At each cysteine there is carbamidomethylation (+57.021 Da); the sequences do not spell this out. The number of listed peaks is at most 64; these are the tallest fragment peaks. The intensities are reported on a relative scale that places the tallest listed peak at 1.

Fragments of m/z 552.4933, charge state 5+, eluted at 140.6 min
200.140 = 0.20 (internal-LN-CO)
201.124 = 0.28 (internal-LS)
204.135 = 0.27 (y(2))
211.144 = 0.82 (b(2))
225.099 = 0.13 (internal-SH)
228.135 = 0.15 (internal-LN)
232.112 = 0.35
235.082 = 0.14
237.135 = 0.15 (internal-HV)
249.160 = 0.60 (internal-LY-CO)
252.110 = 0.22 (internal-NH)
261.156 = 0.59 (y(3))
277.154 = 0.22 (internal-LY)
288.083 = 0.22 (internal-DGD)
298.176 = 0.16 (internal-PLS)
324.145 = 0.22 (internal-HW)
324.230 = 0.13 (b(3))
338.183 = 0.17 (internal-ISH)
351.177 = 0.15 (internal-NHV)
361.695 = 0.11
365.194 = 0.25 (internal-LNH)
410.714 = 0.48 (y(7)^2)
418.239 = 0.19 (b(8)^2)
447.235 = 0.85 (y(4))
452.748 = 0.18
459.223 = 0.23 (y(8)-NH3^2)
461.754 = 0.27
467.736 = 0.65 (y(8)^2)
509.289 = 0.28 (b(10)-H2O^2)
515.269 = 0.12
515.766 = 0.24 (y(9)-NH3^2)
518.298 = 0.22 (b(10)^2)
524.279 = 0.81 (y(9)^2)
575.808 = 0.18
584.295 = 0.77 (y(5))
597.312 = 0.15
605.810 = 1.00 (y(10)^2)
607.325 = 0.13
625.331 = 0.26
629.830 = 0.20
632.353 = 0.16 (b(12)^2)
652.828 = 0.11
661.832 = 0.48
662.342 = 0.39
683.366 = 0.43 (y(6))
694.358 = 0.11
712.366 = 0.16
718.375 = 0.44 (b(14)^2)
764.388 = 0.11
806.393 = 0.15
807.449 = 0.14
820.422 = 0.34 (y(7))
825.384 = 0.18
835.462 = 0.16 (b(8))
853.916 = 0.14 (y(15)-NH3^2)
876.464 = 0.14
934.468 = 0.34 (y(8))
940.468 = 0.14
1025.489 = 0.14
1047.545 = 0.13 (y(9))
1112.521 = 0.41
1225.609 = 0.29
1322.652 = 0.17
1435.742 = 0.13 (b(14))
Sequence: LPLSSISHLSIDGDLYLNHVHWGGK
Certainty: confident, 99%
PTMs: none
Elemental formula: C126H192N34O36
Calculated mass: 2757.4238 Da
Mass error: +2.3 ppm
Matched intensity: 71%
Bonds covered: 15 of 24
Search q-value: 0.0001
From protein: 32 kDa beta-galactoside-binding lectin (lec-1, P36573)
Species: Caenorhabditis elegans
Precursor neutral mass: 2757.430 Da
Order not fixed by the main ion series: L1-P2, S4-H8, L9-S10, I11-D12, G13-D14, G24-K25

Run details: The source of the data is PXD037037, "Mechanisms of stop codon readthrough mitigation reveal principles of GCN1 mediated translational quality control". The study covers Caenorhabditis elegans and Homo sapiens. Peptides were produced with trypsin as the protease. Precursors were fragmented using HCD; instrument: Q Exactive HF.